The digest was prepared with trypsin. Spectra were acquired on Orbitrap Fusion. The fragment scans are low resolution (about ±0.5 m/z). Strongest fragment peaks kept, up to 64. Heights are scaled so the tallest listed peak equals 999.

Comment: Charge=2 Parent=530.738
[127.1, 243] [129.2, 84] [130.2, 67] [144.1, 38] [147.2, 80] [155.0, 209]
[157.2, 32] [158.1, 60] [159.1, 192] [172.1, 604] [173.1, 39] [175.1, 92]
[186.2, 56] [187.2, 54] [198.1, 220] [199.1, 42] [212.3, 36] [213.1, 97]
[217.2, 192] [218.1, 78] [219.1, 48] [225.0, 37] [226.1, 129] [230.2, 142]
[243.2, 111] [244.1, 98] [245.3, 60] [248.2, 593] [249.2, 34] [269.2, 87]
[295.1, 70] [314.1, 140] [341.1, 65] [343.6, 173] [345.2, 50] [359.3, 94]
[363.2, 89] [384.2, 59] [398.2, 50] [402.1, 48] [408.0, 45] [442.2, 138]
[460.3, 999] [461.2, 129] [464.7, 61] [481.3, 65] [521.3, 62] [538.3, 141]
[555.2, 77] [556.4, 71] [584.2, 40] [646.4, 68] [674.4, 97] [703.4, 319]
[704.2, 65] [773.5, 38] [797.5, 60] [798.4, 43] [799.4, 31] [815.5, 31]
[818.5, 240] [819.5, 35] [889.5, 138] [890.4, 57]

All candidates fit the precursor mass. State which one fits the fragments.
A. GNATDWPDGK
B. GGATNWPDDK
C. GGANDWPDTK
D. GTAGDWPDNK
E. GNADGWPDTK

(E)

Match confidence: confident, 99%
Fragment matches: y1-H2O at 129.2, a2 at 144.1, y1 at 147.2, b2-NH3 at 155.0, Imm-W at 159.1, b2 at 172.1, b3-NH3 at 226.1, y2-H2O at 230.2, b3 at 243.2, y2 at 248.2, b4-NH3 at 341.1, y3-H2O at 345.2, y3 at 363.2, b5-NH3 at 398.2, y4-H2O at 442.2, y4 at 460.3, y4 13C at 461.2, b6-NH3 at 584.2, y5 at 646.4, y6 at 703.4, y6 13C at 704.2, y7 at 818.5, y7 13C at 819.5, y8 at 889.5, y8 13C at 890.4